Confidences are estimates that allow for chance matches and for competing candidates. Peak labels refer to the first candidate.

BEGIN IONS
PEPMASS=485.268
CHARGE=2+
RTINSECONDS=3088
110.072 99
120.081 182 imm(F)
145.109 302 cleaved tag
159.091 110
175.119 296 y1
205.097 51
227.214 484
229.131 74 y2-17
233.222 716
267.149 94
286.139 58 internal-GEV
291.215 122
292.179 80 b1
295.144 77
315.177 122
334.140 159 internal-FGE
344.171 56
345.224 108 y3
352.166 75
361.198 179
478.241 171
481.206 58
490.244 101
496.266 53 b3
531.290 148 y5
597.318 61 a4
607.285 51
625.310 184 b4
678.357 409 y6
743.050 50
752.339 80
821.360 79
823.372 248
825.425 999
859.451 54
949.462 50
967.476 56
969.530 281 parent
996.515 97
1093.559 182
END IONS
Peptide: (+144.10)-FFGEVAR
Certainty: high, 99%
Other candidates: none in contention
PTMs: an iTRAQ 4-plex tag on the N-terminus | Molecular formula: C43[13C]3H68N11[15N]O11 | Calculated monoisotopic mass: 968.5202 Da | Explained intensity: 35% | Backbone bonds with an ion: 5 of 6 | Protein's organism: Neisseria gonorrhoeae | Precursor neutral mass: 968.521 Da

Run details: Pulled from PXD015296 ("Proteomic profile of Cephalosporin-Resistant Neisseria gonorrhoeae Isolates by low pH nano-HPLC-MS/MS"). Organism of origin: Neisseria gonorrhoeae. Experimental condition: material: cells; medium: GC agar; time: 20 h growth; extract: whole-cell lysate, tryptic peptides; itraq channels: reference strain ATCC 49226 (114) and three cephalosporin-resistant clinical isolates (115, 116, 117). The sample was digested using trypsin. The instrument used was Q Exactive.